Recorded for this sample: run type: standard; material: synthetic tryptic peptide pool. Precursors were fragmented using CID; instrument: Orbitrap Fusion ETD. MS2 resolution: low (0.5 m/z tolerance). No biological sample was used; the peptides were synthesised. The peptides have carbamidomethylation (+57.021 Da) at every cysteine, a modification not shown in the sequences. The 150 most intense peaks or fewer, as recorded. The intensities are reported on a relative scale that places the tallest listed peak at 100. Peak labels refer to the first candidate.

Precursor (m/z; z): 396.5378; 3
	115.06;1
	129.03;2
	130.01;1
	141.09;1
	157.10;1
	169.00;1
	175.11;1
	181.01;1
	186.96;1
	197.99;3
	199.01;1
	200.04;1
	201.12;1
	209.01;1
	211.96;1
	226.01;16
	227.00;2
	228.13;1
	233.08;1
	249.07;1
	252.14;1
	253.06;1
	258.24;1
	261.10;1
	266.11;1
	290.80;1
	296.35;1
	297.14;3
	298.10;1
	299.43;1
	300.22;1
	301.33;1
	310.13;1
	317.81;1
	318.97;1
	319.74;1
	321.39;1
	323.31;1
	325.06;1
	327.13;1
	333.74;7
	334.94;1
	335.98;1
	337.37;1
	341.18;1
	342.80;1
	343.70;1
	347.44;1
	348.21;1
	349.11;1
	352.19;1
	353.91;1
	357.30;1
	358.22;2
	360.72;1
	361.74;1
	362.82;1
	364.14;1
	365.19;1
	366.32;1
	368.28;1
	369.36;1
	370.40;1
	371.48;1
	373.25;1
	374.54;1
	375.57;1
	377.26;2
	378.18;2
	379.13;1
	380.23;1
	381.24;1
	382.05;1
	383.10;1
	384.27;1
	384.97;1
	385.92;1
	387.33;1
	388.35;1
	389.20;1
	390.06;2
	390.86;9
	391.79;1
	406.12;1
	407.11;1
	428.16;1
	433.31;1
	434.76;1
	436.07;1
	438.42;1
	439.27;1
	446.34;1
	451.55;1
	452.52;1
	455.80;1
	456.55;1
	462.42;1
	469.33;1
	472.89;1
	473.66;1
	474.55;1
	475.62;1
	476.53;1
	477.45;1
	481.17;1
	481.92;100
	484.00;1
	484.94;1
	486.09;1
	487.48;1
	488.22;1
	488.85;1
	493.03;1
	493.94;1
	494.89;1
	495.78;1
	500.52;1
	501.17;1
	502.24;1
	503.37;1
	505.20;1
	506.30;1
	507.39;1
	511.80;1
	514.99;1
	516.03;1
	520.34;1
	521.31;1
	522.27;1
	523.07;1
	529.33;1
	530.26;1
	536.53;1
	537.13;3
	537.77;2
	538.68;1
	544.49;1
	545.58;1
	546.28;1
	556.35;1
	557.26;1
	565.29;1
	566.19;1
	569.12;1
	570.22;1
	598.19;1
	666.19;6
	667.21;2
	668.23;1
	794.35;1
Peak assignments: 666.19 = y5+ | 333.74 = y5++ | 481.92 = y8++ +PAK | 226.01 = b2+ +PQ | 197.99 = a2+ | 390.86 = prec-H2O+++ | 667.21 = y5+ iso1
Peptide matches:
#1 PQPAKPYACR, probability 85%
#2 none of these, probability 15%
PTMs: only the fixed ones; Theoretical neutral mass: 1186.5917 Da; Precursor error: -0.1 ppm; Bonds covered: 2 of 9; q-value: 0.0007; Observed mass: 1186.592 Da; Termini: one end was not made by the enzyme; Order not fixed by the main ion series: P1-Q2, P3-K5, P6-R10